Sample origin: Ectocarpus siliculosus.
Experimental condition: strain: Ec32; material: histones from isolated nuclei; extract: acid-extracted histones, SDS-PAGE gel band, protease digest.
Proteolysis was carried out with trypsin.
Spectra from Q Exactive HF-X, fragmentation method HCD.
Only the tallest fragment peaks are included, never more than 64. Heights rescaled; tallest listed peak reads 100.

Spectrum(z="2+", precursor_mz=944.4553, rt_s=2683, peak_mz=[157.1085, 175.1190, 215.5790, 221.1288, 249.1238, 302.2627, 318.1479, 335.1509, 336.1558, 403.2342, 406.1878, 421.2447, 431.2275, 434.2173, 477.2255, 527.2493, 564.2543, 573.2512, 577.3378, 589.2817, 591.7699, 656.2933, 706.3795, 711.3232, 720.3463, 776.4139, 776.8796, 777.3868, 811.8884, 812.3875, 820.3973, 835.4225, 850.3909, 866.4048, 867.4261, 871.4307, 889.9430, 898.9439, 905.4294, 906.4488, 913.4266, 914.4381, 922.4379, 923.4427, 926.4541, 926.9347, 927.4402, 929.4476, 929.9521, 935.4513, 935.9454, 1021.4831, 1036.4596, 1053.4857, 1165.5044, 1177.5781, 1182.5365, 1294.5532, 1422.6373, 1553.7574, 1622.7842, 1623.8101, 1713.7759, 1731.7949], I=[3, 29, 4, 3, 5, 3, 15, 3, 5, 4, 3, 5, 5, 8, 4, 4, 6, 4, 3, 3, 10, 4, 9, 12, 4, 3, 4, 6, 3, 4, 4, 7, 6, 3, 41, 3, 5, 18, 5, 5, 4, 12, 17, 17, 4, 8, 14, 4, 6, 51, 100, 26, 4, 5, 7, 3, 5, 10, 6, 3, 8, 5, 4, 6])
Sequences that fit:
* FTSIKEEADRFSAAC(cam)R, almost certain
Precursor error: +0.8 ppm; Share of listed intensity explained: 73%; Cleavages seen: 14 of 15; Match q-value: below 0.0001; Precursor neutral mass: 1886.896 Da; Stretches of unproven order: F1-T2
Fragment ions:
mz,ion
157.11,y1-H2O
175.12,y1
221.13,a2
249.12,b2
318.15,b3-H2O
335.15,y2
336.16,b3
406.19,y3
431.23,b4-H2O
477.23,y4
527.25,y9^2
564.25,y5
577.34,b5
591.77,y10^2
656.29,y11^2
706.38,b6
711.32,y6
720.35,y12^2
776.88,y13^2
777.39,b14^2
811.89,y14-NH3^2
812.39,y14-NH3^2 13C
820.40,y14^2
835.42,b7
850.39,y7-NH3
867.43,y7
906.45,b8
935.45,p-H2O^2
935.95,p-NH3^2
1021.48,b9
1036.46,y9-NH3
1053.49,y9
1165.50,y10-NH3
1177.58,b10
1182.54,y10
1294.55,y11-NH3
1422.64,y12-NH3
1553.76,b14
1622.78,y14-NH3
1713.78,b15